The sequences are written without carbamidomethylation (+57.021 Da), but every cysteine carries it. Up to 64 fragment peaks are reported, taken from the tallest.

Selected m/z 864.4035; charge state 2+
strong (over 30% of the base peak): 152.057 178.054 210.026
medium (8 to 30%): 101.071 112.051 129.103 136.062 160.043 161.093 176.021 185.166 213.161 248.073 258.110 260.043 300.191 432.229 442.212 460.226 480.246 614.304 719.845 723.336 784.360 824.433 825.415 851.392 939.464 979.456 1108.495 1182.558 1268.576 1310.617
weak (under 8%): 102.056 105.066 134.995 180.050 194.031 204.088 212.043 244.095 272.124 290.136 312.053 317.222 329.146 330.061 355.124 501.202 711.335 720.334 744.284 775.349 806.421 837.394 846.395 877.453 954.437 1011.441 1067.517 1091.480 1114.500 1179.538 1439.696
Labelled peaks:
mz,ion
101.071,imm Q
102.056,imm E
161.093,y2
185.166,a2
213.161,b2
272.124,y3-H2O
290.136,y3
300.191,b3
329.146,int. QEA
432.229,a4
442.212,b4-H2O
460.226,b4
480.246,int. PGPLD
614.304,b6
806.421,b8-H2O
824.433,b8
939.464,b9
1067.517,b10
1114.500,y10
1182.558,b11
1268.576,y12
1310.617,b12
Top candidate: LVSCPGPLDQDQQEAA, probability 0.99
PTMs: only the fixed ones
Theoretical neutral mass: 1726.7832 Da
Share of listed intensity explained: 34%
Taxon: Homo sapiens
Termini: one end was not made by the enzyme
Residues whose order the peaks leave open: L1-V2, P5-G6, P7-L8

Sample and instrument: Source organism: Homo sapiens. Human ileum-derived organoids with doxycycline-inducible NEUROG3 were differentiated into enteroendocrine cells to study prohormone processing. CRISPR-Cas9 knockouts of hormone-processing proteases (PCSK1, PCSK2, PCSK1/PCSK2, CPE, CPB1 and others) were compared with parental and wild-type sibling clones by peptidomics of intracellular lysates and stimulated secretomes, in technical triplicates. Lysates: urea lysis, methanol/chloroform peptide extraction; supernatants acidified. Reduction/alkylation, Oasis HLB SPE. Nano-LC C18 (Poroshell 50 cm), 95 min gradient, Orbitrap Exploris 480 DDA, stepped HCD. Sample conditions: genotype: PCSK1 knockout. The protease here was trypsin. Mass spectrometer: Orbitrap Exploris 480.